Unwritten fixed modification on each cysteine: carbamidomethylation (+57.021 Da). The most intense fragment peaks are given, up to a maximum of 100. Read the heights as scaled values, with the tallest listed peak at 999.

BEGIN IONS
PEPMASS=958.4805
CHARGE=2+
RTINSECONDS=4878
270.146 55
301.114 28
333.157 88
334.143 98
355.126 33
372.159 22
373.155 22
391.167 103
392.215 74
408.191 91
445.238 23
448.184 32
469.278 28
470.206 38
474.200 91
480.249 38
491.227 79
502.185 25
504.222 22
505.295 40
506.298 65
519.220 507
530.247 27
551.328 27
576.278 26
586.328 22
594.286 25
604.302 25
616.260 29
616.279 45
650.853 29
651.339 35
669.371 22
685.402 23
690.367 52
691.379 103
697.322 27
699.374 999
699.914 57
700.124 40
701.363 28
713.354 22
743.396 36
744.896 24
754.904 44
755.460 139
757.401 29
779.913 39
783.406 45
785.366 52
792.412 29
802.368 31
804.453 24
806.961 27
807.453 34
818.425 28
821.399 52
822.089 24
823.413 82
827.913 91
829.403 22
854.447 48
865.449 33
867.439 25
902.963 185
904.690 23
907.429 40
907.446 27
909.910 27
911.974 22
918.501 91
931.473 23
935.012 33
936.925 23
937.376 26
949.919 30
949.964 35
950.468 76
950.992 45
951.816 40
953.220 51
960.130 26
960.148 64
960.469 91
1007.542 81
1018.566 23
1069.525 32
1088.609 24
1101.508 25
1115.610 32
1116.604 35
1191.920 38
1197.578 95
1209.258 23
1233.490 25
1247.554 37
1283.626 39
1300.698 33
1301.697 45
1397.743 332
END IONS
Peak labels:
392.215  y4
505.295  y5
691.379  y6
804.453  y7
918.501  y8
1088.609  y10
1300.698  y12
650.853  y12^2
1397.743  y13
699.374  y13^2
519.220  b5
616.279  b6
690.367  y13-18^2
502.185  b5-17
491.227  a5
949.964  precursor-17^2
480.249  internal PPDAV
594.286  internal PPDAVN
950.468  precursor-17^2+i
1301.697  y12+i
Top candidate: EAFGNPPDAVNLWIGTSK (strong, 90%)
PTMs: none
Monoisotopic mass: 1914.9476 Da
Intensity explained: 44%
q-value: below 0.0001
Measured neutral mass: 1914.946 Da
Order taken from the database: E1-N5, P7-D8, A9-V10, G15-K18

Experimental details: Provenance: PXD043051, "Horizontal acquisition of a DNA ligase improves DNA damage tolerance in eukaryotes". In terms of species, the sample is from Adineta vaga. Enzyme: trypsin. Spectra from timsTOF Pro.